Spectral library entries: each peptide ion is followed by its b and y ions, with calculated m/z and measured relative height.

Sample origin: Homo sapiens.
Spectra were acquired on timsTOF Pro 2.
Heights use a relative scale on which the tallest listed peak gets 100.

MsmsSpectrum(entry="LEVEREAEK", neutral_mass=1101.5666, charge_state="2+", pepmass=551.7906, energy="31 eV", masses=np.array([347.1925,243.1339,956.4683,860.4472,761.3788,989.4898,632.3362,627.3461,827.4258,756.3887,476.2351]), heights=np.array([100,98,82,76,75,70,66,51,43,42,37]), label=["y3+","b2+","b8+","y7+","y6+","y8+","y5+","b5+","b7+","b6+","y4+"])

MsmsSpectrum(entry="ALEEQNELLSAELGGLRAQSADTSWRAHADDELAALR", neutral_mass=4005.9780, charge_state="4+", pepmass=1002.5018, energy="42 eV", masses=np.array([947.9971,672.4039,443.2137,856.4291,685.3151,814.3577,571.2722,1040.5259,787.4308,1327.6376,927.4418]), heights=np.array([100,82,62,59,44,38,34,34,21,21,16]), label=["b18++","y6+","b4+","y15++","b6+","b7+","b5+","b9+","y7+","b12+","b8+"])

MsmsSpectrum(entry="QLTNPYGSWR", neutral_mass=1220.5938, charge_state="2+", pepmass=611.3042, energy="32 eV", masses=np.array([765.3679,879.4108,448.2303,668.3151,980.4584,361.1983,505.2518]), heights=np.array([100,94,63,52,48,18,16]), label=["y6+","y7+","y3+","y5+","y8+","y2+","y4+"])

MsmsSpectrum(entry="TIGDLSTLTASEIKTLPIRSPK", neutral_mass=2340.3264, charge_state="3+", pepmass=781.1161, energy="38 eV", masses=np.array([387.1874,697.4355,587.3035,1064.1046,911.5673,576.8768,1039.6622,921.5384,973.5201,331.1976,810.5196,978.0804,770.9565,688.3512,827.4985,878.0223,1430.7737,720.4327,1060.5521,1152.7463,1439.8580,520.3348,1035.5939,500.2715,1368.8209,1540.9058]), heights=np.array([100,100,93,82,68,64,63,62,51,50,46,44,40,32,31,31,27,15,14,14,14,13,13,12,12,12]), label=["b4+","y6+","b6+","y20++","y8+","y10++","y9+","y17++","b10+","y3+","y7+","y18++","y14++","b7+","y15++","y16++","b14+","y13++","b11+","y10+","y13+","y9++","y19++","b5+","y12+","y14+"])

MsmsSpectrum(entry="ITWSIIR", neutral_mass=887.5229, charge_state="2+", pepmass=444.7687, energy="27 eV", masses=np.array([488.3191,674.3984,775.4461,401.2871,288.2030]), heights=np.array([100,71,42,29,27]), label=["y4+","y5+","y6+","y3+","y2+"])

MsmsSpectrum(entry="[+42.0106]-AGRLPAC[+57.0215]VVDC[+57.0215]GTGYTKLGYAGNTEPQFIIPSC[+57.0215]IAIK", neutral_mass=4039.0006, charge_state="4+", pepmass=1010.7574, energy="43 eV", masses=np.array([788.4335,1155.5540,1327.6205,901.5176,440.2616,728.8372,1386.7814,483.7631,537.3143,1127.0432,693.8943,608.3515,1011.5219,1241.5765,1091.5247,768.3821,1014.6016,700.3265,1212.5754,1081.5459,1440.1761,604.3487,867.4506,966.5189,1161.6700]), heights=np.array([100,84,84,79,73,71,66,60,54,53,47,44,44,35,29,28,28,27,24,23,23,13,11,11,11]), label=["y7+","b22++","b25++","y8+","b4+","b14++","y12+","b9++","b5+","b21++","y12++","b6+","y18++","b11+","b20++","b7+","y9+","b13++","b23++","b10+","b27++","y5+","b8+","b9+","y10+"])

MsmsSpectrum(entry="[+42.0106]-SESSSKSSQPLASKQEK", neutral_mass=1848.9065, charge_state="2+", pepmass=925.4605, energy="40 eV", masses=np.array([532.3090,619.3409,520.1885,433.1565,1417.7645,950.4061,1160.5430,1028.5735,346.1245,690.3781,1202.6376,1047.4589,1318.6121,1115.6055,276.1554,735.3156,1446.7070,404.2140,900.5149]), heights=np.array([100,82,75,73,66,62,55,46,43,43,41,39,39,27,20,20,20,18,18]), label=["y4+","y5+","b5+","b4+","y13+","b9+","b11+","y9+","b3+","y6+","y11+","b10+","b13+","y10+","y2+","b7+","b14+","y3+","y8+"])

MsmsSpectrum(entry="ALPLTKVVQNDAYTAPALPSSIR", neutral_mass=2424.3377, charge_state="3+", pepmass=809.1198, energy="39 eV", masses=np.array([456.2691,1012.5786,723.4763,840.4938,1121.1155,738.3781,420.7505,1250.7103,395.2653,950.6033,911.5309,757.9143,336.7056,559.3198,1175.6418,707.3904,901.4758,282.1812,672.4039,822.5447]), heights=np.array([100,98,95,89,81,66,65,65,63,53,52,47,35,34,23,19,18,16,16,16]), label=["y9++","y10+","b7+","y8+","y21++","y14++","y8++","b12+","b4+","b9+","y9+","b14++","y6++","y5+","y11+","b13++","y17++","b3+","y6+","b8+"])

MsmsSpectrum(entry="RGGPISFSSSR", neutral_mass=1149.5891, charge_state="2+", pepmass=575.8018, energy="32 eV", masses=np.array([994.4952,481.2881,670.3155,583.2834,802.4206,715.3886,349.1830,783.3995,568.3202,889.4526]), heights=np.array([100,95,85,74,54,46,35,34,31,17]), label=["y10+","b5+","y6+","y5+","b8+","b7+","y3+","y7+","b6+","b9+"])

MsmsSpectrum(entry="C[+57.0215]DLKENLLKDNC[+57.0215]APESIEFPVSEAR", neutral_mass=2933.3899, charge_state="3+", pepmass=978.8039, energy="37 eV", masses=np.array([1273.6313,658.3519,900.9164,716.3594,1031.4991,615.3134,680.8408,986.4976,1209.5839,1574.7301,1047.5470,1000.9744,1360.6743,1387.6869,389.1489]), heights=np.array([100,91,80,73,70,57,50,48,39,39,36,27,23,20,18]), label=["y22++","y6+","b15++","y13++","y18++","b10++","y12++","b8+","y21++","b13+","y9+","b17++","y12+","y24++","b3+"])

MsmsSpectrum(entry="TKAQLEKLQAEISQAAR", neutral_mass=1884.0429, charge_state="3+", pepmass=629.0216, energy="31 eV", masses=np.array([532.2838,542.3297,230.1499,620.8484,845.4476,672.3675,728.9095,520.8086,671.3723,774.4105,677.3904,645.3679,784.9358,828.4574,429.2456,445.2518,556.3271,799.4672,973.5062,1086.5902,792.9388,387.7089,607.8462,1214.6852,1343.7278]), heights=np.array([100,55,40,40,39,38,38,37,33,31,25,24,24,22,21,19,19,19,19,19,16,16,10,9,9]), label=["y5+","b5+","b2+","b11++","y8+","y12++","y13++","b9++","b6+","y7+","b12++","y6+","b14++","y15++","b4+","y4+","b10++","b7+","y9+","y10+","y14++","y7++","y11++","y11+","y12+"])

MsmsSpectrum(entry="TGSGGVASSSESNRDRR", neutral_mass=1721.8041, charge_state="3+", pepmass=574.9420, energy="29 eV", masses=np.array([632.8030,782.8748,510.2525,553.7685,402.2152,704.3210,774.8535,360.1514,682.3373,811.3855,1392.5986,597.2845,739.3588,358.6992,710.8480]), heights=np.array([100,95,92,78,64,63,59,58,55,48,47,44,38,29,14]), label=["y11++","y15++","y8++","y9++","y6++","b9+","b16++","b5+","y12++","y16++","b15+","y10++","y14++","y5++","y13++"])

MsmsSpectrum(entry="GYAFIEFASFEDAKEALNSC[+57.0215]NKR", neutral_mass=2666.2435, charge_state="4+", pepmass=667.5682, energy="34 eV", masses=np.array([884.9178,993.9705,778.3624,703.3463,439.1976,610.3142,962.4836,1091.5262,645.8328,920.4363,1058.4918]), heights=np.array([100,61,57,56,54,53,47,34,20,14,14]), label=["y15++","y17++","y6+","y12++","b4+","y10++","y8+","y9+","y11++","y16++","y18++"])

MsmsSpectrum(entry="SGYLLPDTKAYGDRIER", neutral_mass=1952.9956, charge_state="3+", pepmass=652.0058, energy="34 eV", masses=np.array([710.8626,308.1241,604.8228,490.2514,605.3112,767.4046,304.1616,662.3362,373.2012,417.2456,554.2989,745.3951,421.2082,534.2922,746.3719,823.9467,1266.6365,573.3467,1209.6150,908.4584,905.4783,933.9891]), heights=np.array([100,60,30,27,22,17,16,16,16,16,16,15,12,10,10,10,9,8,8,5,3,2]), label=["y12++","b3+","y10++","y8++","b11++","y13++","y2+","y11++","y6++","y3+","y9++","y6+","b4+","b5+","b7+","y14++","b12+","y4+","b11+","y7+","y15++","y16++"])